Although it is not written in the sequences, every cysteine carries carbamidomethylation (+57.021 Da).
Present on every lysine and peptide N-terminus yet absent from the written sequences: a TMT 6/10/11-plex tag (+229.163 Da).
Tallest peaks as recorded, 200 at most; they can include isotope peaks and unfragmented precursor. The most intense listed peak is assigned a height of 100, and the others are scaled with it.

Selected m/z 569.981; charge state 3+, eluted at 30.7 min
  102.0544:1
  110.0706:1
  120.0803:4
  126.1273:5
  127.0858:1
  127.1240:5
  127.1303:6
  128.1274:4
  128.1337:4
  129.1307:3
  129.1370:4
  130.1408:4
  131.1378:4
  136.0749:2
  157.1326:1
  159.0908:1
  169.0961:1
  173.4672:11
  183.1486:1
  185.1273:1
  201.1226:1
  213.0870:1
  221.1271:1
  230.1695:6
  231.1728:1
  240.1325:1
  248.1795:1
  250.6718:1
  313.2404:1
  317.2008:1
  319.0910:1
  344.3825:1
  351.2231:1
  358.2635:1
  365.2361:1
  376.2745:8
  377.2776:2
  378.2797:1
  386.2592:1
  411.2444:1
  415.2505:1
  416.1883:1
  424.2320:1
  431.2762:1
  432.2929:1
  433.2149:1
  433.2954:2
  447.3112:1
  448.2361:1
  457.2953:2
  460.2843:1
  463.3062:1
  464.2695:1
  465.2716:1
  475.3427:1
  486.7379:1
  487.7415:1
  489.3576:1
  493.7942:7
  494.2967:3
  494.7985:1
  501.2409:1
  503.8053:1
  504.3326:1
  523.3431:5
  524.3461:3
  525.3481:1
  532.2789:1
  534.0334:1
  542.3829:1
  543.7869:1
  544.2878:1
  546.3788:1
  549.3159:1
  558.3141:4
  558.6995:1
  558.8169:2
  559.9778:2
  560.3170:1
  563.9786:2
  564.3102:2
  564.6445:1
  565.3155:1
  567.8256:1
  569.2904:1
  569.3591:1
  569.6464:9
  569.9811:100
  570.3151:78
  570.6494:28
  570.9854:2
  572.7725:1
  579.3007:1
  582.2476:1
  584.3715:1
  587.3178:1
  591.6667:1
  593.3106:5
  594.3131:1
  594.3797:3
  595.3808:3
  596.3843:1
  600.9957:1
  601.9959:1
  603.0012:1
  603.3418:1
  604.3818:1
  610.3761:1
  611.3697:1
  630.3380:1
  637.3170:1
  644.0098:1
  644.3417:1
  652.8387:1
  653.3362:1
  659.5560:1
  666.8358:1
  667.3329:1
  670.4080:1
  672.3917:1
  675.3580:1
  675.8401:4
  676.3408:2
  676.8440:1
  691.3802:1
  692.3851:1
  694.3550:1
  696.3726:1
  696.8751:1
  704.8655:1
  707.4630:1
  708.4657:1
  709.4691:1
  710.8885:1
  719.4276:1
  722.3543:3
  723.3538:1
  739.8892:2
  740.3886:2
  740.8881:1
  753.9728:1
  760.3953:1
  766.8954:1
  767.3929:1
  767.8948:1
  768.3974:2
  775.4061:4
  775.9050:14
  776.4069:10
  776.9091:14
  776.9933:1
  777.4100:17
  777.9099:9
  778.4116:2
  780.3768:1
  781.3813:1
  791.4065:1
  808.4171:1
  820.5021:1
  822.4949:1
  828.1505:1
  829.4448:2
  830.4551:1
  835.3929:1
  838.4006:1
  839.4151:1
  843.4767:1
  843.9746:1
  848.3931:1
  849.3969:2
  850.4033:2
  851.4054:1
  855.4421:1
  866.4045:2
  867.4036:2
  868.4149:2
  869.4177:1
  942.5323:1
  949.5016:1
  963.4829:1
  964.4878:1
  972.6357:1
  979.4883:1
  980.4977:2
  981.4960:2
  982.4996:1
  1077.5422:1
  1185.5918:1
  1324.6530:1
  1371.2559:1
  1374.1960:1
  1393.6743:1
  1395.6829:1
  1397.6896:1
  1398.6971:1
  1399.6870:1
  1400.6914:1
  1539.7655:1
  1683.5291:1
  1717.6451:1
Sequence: none found

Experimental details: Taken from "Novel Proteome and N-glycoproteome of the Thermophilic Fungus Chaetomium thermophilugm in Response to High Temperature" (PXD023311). The biological material was derived from Thermochaetoides thermophila. Experimental condition: strain: CGMCC 3.17990; material: mycelium; medium: CCM medium; time: 3 days growth; temperature: 30, 50 and 55 °C mixed in one TMT set; fraction: 6. Peptides were generated by digestion with trypsin. Run on Q Exactive Plus, fragmented with HCD.